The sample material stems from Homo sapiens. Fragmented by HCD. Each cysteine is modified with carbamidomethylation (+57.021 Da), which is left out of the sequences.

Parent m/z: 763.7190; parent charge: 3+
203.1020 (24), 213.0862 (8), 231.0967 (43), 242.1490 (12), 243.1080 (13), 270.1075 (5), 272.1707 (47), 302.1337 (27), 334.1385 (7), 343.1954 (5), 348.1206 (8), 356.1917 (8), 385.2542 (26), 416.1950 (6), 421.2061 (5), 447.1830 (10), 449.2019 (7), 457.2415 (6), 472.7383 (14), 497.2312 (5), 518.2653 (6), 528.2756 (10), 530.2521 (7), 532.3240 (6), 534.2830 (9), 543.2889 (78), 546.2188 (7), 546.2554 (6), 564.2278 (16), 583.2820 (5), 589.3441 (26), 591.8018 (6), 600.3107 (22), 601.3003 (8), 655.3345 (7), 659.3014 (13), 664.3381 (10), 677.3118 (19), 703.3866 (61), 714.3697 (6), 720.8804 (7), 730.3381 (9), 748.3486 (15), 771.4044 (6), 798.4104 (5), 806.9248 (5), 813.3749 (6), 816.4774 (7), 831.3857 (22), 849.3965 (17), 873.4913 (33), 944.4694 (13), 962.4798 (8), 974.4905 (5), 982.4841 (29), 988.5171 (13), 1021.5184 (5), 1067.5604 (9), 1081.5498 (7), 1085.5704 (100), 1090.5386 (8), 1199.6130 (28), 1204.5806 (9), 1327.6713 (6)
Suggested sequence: TEAFDIATLQNPDGINGFLPR - 50%; TEAFDIATLQNPDGINGFIPR - 50%
The sequence fits with Ile and with Leu.
Neutral mass: 2288.135 Da
Peak assignments for the first candidate:
1085.5704: y10
543.2889: y10^2+
703.3866: y6
272.1707: y2
231.0967: b2
873.4913: y8
1199.6130: y11
302.1337: b3
385.2542: y3
589.3441: y5
203.1020: a2
600.3107: y11^2+
831.3857: b8-H2O
677.3118: b6
849.3965: b8
564.2278: b5
748.3486: b7
988.5171: y9
944.4694: b9-H2O
243.1080: int QN
659.3014: b6-H2O
242.1490: int LQ
664.3381: y12^2+
730.3381: b7-H2O
1067.5604: y10-H2O
534.2830: y10-H2O^2+
1204.5806: b11
1090.5386: b10
962.4798: b9
356.1917: int LQN
213.0862: b2-H2O
655.3345: y12-H2O^2+
546.2188: b5-H2O
816.4774: y7
449.2019: b4
720.8804: y13^2+
334.1385: int AFD
1327.6713: y12
532.3240: y4
591.8018: y11-NH3^2+
771.4044: y14^2+
457.2415: int TLQN
270.1075: int PDG
343.1954: int TLQ
1021.5184: y19-NH3^2+
798.4104: y15-NH3^2+
421.2061: a4
806.9248: y15^2+
497.2312: int PDGIN